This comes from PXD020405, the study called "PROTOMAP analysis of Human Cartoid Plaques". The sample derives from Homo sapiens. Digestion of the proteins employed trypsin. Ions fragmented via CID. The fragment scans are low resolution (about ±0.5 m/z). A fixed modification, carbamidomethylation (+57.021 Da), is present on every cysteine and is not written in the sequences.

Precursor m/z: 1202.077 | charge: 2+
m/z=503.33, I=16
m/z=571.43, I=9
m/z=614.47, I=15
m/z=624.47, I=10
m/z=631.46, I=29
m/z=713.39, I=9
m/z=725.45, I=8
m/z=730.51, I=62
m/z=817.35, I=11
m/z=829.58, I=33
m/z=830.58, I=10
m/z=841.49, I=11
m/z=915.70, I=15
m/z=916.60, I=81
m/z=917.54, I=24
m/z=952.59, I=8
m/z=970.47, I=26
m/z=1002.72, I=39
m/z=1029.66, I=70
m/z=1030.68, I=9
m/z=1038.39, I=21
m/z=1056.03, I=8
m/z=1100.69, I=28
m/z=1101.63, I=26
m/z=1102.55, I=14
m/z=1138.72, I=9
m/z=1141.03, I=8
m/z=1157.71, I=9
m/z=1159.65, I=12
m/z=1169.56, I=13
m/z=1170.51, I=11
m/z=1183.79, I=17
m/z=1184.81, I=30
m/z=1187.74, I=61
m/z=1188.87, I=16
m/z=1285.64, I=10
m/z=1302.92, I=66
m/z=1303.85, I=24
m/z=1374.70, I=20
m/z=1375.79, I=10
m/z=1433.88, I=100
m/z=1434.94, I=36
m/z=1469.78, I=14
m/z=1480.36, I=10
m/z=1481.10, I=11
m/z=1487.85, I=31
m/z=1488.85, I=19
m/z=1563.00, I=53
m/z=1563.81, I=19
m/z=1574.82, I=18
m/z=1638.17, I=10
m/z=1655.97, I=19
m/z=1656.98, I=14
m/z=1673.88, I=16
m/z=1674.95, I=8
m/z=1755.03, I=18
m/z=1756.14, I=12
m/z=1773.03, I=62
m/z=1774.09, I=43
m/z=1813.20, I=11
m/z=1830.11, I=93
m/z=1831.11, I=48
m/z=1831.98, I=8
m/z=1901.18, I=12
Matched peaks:
503.33,y4
614.47,b6-NH3 or y5-NH3
631.46,y5 or b6
730.51,y6
829.58,y7
830.58,y7 13C
841.49,b8
915.70,y17++
916.60,y8
917.54,y8 13C
952.59,b9-H2O
970.47,b9
1029.66,y9
1030.68,y9 13C
1100.69,y10
1187.74,y11
1188.87,y11 13C
1285.64,b12-H2O
1302.92,y12
1303.85,y12 13C
1374.70,b13
1375.79,b13 13C
1433.88,y13
1434.94,y13 13C
1469.78,b14-H2O
1487.85,b14
1488.85,b14 13C
1563.00,y14
1563.81,y14 13C
1574.82,b15
1655.97,b16-H2O
1656.98,b16-H2O 13C
1673.88,b16
1674.95,b16 13C
1755.03,b17-H2O or y16-H2O
1773.03,y16
1774.09,y16 13C
1830.11,y17
1831.11,y17 13C
1901.18,b18
Suggested sequence: AQE(me)ACGPLEMDSALSVVQNLEK, probability 0.80; or another sequence or form, probability 0.20